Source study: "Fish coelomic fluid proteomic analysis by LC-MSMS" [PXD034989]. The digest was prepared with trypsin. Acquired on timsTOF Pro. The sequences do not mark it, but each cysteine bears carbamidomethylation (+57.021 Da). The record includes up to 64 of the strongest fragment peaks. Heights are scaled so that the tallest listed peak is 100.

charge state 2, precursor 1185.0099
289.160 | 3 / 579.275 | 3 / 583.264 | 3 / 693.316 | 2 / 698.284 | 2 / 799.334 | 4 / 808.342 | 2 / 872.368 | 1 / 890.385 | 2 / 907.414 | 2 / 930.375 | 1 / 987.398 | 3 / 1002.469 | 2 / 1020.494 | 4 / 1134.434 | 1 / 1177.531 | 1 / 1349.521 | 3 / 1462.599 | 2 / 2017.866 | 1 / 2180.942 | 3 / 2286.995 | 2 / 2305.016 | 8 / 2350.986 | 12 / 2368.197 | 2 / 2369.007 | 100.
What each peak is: 289.160 y3, 579.275 b5, 583.264 y5, 693.316 b6, 698.284 y6, 799.334 y7, 808.342 b7, 890.385 b8-17, 907.414 b8, 930.375 y8, 987.398 y9, 1020.494 b9, 1134.434 y10, 1349.521 y12, 1462.599 y13, 2017.866 y18, 2180.942 y19, 2369.007 precursor
Putative peptide: TSYNLNDVLSQM[Oxidation]GMTDM[Oxidation]FGGR
Estimated confidence: 0.99
Close rivals: none in contention
Mods: oxidation on M12 and oxidation on M17 | Formula: C97H153N27O36S3 | Theoretical neutral mass: 2368.0134 Da | Mass error: -3.4 ppm | Explained intensity: 83% | Bond coverage: 14 of 20 | Neutral mass: 2368.005 Da | Order not fixed by the main ion series: T1-S2, N4-L5, S10-Q11, M17-F18, G19-R21